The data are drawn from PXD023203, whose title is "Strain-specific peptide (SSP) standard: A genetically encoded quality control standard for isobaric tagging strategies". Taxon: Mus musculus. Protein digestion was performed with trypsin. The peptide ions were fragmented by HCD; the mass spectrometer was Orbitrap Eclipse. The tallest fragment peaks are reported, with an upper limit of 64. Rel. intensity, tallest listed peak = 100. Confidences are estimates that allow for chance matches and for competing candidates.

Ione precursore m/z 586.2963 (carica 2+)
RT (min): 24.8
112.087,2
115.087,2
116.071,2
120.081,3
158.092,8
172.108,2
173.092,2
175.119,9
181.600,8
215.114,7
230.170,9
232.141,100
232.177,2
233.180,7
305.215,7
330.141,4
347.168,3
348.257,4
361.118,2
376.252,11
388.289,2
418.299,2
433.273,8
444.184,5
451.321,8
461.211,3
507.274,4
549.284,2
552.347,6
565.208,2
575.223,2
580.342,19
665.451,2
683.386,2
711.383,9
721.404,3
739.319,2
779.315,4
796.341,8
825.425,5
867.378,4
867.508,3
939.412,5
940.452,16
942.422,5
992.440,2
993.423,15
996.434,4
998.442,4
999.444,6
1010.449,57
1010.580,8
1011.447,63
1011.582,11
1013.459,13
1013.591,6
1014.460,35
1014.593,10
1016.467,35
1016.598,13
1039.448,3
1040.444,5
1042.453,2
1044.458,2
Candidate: [+304.2071]-AGFMNDGR
Probability correct: 99%
Alternatives: none close
Chemical formula: C43[13C]7H79N13[15N]2O15S | Mass error: +0.4 ppm | Intensity explained: 40% | Bonds covered: 7 of 7 | Source protein: aldehyde oxidase (Aox1, G3X8P9) | Organism: Mus musculus | Observed mass: 1170.578 Da
Matched peaks:
112.087,2 <R-NH3 immonium>
115.087,2 <n/a>
116.071,2 <n/a>
120.081,3 <F immonium>
158.092,8 <y1-NH3>
172.108,2 <n/a>
173.092,2 <n/a>
175.119,9 <y1>
181.600,8 <n/a>
215.114,7 <y2-NH3>
230.170,9 <n/a>
232.141,100 <y2>
232.177,2 <n/a>
233.180,7 <n/a>
305.215,7 <intact tag>
330.141,4 <y3-NH3>
347.168,3 <y3>
348.257,4 <a1>
361.118,2 <MND internal>
376.252,11 <b1>
388.289,2 <n/a>
418.299,2 <n/a>
433.273,8 <b2>
444.184,5 <y4-NH3>
451.321,8 <n/a>
461.211,3 <y4>
507.274,4 <n/a>
549.284,2 <n/a>
552.347,6 <a3>
565.208,2 <n/a>
575.223,2 <y5-NH3>
580.342,19 <b3>
665.451,2 <n/a>
683.386,2 <a4>
711.383,9 <b4>
721.404,3 <n/a>
739.319,2 <y6>
779.315,4 <y7-NH3>
796.341,8 <y7>
825.425,5 <b5>
867.378,4 <n/a>
867.508,3 <n/a>
939.412,5 <n/a>
940.452,16 <b6>
942.422,5 <n/a>
992.440,2 <n/a>
993.423,15 <n/a>
996.434,4 <n/a>
998.442,4 <n/a>
999.444,6 <n/a>
1010.449,57 <n/a>
1010.580,8 <n/a>
1011.447,63 <n/a>
1011.582,11 <n/a>
1013.459,13 <n/a>
1013.591,6 <n/a>
1014.460,35 <n/a>
1014.593,10 <n/a>
1016.467,35 <n/a>
1016.598,13 <n/a>
1039.448,3 <n/a>
1040.444,5 <n/a>
1042.453,2 <n/a>
1044.458,2 <n/a>